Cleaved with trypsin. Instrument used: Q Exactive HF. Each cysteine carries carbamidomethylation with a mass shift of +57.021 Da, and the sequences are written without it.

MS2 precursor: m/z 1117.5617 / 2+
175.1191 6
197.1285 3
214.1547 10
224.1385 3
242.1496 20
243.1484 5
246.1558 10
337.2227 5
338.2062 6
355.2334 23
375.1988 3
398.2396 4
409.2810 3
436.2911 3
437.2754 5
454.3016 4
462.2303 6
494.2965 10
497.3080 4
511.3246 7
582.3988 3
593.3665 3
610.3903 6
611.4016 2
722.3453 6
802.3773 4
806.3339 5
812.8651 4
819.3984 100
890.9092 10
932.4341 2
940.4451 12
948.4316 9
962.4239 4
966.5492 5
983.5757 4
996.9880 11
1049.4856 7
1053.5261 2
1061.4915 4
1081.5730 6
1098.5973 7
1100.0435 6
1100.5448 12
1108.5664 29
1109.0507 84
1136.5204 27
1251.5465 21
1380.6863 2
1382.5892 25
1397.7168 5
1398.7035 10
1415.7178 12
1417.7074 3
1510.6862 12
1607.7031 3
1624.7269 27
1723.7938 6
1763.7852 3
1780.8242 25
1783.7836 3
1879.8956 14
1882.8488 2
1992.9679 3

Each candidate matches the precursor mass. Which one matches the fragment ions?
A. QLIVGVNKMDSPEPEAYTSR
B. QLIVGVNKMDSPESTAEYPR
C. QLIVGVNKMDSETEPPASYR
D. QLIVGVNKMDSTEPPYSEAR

D; QLIVGVNKMDSTEPPYSEAR.

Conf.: confident
Explained peaks:
* 175.1191 = y1
* 214.1547 = a2
* 224.1385 = b2-H2O
* 242.1496 = b2
* 246.1558 = y2
* 337.2227 = b3-H2O
* 338.2062 = b3-NH3
* 355.2334 = b3
* 375.1988 = y3
* 436.2911 = b4-H2O
* 437.2754 = b4-NH3
* 454.3016 = b4
* 462.2303 = y4
* 494.2965 = b5-NH3
* 511.3246 = b5
* 582.3988 = a6
* 593.3665 = b6-NH3
* 610.3903 = b6
* 722.3453 = y6
* 802.3773 = y7-NH3
* 812.8651 = y14 2+
* 819.3984 = y7
* 890.9092 = y16 2+
* 940.4451 = y17 2+
* 966.5492 = b9-NH3
* 983.5757 = b9
* 996.9880 = y18 2+
* 1049.4856 = y9
* 1053.5261 = y19 2+
* 1081.5730 = b10-NH3
* 1098.5973 = b10
* 1109.0507 = parent-NH3 2+
* 1136.5204 = y10
* 1251.5465 = y11
* 1382.5892 = y12
* 1397.7168 = b13-H2O
* 1398.7035 = b13-NH3
* 1415.7178 = b13
* 1510.6862 = y13
* 1607.7031 = y14-NH3
* 1624.7269 = y14
* 1723.7938 = y15
* 1763.7852 = y16-NH3
* 1780.8242 = y16
* 1879.8956 = y17
* 1992.9679 = y18